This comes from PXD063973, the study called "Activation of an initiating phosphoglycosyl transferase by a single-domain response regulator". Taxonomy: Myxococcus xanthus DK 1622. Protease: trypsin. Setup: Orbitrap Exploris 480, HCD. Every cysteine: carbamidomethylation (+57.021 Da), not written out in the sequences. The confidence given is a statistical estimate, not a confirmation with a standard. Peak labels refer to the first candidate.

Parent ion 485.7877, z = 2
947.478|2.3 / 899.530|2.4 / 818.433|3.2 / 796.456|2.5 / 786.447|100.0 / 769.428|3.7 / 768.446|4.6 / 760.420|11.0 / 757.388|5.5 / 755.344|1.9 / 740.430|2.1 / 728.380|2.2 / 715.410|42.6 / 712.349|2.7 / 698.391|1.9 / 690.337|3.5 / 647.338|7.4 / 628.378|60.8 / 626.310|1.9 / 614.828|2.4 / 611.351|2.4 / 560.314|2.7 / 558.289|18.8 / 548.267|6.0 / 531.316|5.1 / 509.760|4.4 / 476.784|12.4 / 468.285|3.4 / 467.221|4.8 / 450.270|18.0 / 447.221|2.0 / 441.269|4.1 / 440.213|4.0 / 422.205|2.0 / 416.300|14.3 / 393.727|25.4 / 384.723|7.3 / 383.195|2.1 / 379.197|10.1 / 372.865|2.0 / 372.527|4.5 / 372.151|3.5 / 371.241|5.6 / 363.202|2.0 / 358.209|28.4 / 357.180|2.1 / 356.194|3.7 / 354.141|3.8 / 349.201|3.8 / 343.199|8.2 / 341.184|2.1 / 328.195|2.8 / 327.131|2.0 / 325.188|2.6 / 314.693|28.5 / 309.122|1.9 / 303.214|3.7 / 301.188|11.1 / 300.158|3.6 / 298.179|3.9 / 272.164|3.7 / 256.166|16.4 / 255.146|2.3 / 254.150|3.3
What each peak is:
* 416.300 = y3
* 628.378 = y5
* 314.693 = y5 2+
* 715.410 = y6
* 358.209 = y6 2+
* 786.447 = y7
* 393.727 = y7 2+
* 899.530 = y8
* 450.270 = y8 2+
* 256.166 = b3
* 343.199 = b4
* 796.456 = b8
* 611.351 = y5-NH3
* 349.201 = y6-H2O 2+
* 384.723 = y7-H2O 2+
* 441.269 = y8-H2O 2+
* 325.188 = b4-H2O
* 476.784 = p-H2O 2+
* 341.184 = internal PDK
Suggested sequence: ALASPDKIR
Posterior probability: 99%
Other possibilities: none
Monoisotopic mass: 969.5607 Da; Precursor mass error: +0.1 ppm; Intensity explained: 67%; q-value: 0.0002; Protein: DNA-directed RNA polymerase subunit beta' (rpoC, Q1D7U2); Position in protein: 23-31; Taxon: Myxococcus xanthus; Measured neutral mass: 969.561 Da; Order not fixed by the main ion series: P5-D6, K7-I8